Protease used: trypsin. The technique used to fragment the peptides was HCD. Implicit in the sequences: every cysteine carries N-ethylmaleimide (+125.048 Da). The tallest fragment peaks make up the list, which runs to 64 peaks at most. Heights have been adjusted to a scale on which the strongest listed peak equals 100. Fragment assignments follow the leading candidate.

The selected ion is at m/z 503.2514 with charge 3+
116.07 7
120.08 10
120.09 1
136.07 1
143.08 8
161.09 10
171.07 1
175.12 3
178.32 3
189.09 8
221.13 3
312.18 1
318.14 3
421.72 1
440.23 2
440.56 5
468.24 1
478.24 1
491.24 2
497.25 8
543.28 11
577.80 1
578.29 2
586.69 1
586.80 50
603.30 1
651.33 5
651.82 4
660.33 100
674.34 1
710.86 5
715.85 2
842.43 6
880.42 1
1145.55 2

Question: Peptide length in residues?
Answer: 13 residues in total.

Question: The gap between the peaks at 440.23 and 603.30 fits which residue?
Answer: A gap of 163.07 fits tyrosine (Y), residue mass 163.06.

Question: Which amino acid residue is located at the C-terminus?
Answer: R, arginine.

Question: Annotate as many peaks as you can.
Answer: {"immonium F": 120.08, "immonium Y": 136.07, "int. AA": 143.08, "a2": 161.09, "b2-H2O": 171.07, "y1": 175.12, "b2": 189.09, "y2": 312.18, "b3-H2O": 318.14, "y7²⁺": 421.72, "y3": 440.23, "y11³⁺": 440.56, "int. FSSR": 478.24, "y8-NH3²⁺": 491.24, "p-H2O³⁺": 497.25, "y9²⁺": 543.28, "y10-H2O²⁺": 577.80, "y10-NH3²⁺": 578.29, "y10²⁺": 586.80, "y4": 603.30, "y11-H2O²⁺": 651.33, "y11-NH3²⁺": 651.82, "y11²⁺": 660.33, "y5": 674.34, "y12²⁺": 710.86, "y7": 842.43}

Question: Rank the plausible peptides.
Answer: STFSSRPAAYQHR
Conf.: 0.99